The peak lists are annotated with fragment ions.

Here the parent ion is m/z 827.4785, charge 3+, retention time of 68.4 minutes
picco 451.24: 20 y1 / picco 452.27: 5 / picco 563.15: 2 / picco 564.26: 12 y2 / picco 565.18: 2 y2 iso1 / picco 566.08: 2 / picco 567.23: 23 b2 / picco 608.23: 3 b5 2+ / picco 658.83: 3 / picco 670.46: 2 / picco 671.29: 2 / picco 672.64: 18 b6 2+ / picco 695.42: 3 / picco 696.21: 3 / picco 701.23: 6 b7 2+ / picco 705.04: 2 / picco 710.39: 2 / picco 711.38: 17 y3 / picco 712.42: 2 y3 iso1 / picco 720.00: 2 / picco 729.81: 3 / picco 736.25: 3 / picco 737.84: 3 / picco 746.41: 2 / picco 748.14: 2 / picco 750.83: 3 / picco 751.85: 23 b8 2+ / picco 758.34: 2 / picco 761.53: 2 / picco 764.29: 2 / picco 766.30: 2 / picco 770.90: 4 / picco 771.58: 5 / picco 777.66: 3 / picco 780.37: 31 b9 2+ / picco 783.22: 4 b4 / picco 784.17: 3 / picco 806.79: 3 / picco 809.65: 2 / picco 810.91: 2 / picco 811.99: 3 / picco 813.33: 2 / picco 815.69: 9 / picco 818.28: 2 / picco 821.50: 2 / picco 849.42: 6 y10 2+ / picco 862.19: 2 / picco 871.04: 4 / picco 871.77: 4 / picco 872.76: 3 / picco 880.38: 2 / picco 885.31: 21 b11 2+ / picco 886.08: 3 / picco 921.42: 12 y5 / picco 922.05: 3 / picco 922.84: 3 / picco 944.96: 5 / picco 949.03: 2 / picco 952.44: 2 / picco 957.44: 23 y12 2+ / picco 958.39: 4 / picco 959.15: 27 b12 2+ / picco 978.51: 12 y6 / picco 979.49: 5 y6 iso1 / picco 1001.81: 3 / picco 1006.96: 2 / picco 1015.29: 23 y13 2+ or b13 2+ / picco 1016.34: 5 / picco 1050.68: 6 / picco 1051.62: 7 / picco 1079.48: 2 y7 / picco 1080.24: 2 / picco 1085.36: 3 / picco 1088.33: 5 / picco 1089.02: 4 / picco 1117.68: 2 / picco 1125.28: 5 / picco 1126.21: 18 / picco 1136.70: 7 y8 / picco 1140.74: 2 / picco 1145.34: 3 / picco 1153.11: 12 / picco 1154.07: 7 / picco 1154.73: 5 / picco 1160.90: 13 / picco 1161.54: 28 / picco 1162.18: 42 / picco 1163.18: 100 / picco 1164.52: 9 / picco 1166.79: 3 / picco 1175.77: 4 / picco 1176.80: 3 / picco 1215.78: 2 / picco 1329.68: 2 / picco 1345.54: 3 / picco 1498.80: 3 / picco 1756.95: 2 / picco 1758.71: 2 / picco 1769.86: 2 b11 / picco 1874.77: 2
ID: [+304.2071]-FDSEK[+304.2071]EGTGPIFIK[+304.2071] (confidence 0.99)
Calculated monoisotopic mass: 2479.4144 Da
Precursor mass error: -0.3 ppm
Intensity explained: 41%
Cleavages seen: 10 of 13
Protein: Titin (TTN, Q8WZ42)
Species: Homo sapiens
Precursor neutral mass: 2479.414 Da
Stretches of unproven order: F1-D2, S3-E4, P10-I11

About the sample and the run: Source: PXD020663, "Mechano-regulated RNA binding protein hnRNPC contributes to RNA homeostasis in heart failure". This one is from Homo sapiens. Enzymatic digestion was performed using trypsin. Instrument used: Orbitrap Fusion Lumos. Fragmentation used: CID. Fragment m/z values are accurate only to about 0.5.